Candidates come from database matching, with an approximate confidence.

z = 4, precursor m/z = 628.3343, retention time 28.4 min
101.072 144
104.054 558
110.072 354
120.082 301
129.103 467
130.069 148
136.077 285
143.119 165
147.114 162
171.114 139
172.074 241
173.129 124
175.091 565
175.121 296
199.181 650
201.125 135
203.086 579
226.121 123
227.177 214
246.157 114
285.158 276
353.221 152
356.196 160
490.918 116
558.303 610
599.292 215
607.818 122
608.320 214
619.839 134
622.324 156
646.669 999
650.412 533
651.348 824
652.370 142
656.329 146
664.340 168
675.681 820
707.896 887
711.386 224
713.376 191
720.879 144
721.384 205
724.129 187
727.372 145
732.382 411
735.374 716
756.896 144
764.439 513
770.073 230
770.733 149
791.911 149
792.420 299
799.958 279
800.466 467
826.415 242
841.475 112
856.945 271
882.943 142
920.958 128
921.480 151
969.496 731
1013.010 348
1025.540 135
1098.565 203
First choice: MALGLSPQEAMKEVAKDYGTSKR
Estimated probability: 90%
Mods: none | Elemental formula: C107H180N30O35S2 | Intensity explained: 41% | Bonds covered: 14 of 22 | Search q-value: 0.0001 | Measured neutral mass: 2509.308 Da | Residues whose order the peaks leave open: M1-A2, M11-V14, A15-K16, Y18-G19, T20-K22
Matched peaks: 101.072 imm(Q), 104.054 imm(M), 136.077 imm(Y), 175.091 a2, 175.121 y1, 203.086 b2, 246.157 y4++, 356.196 y6++, 646.669 y17+++, 675.681 y18+++, 711.386 y6, 713.376 y19+++, 732.382 y20+++, 756.896 y13++, 770.073 y21+++, 792.420 y14++, 826.415 y7, 856.945 y15++, 920.958 y16++, 969.496 y17++, 1013.010 y18++, 1025.540 y9

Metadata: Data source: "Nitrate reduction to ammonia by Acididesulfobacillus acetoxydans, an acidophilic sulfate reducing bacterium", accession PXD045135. Source species: Acididesulfobacillus acetoxydans. The sample: strain: DSM 29876; material: cells; medium: anoxic basal medium with glycerol and yeast extract; time: mid-exponential phase; treatment: sulfate as electron acceptor (20 mM sulfate). Digestion enzyme: trypsin. Run on Orbitrap Exploris 480, fragmented with HCD.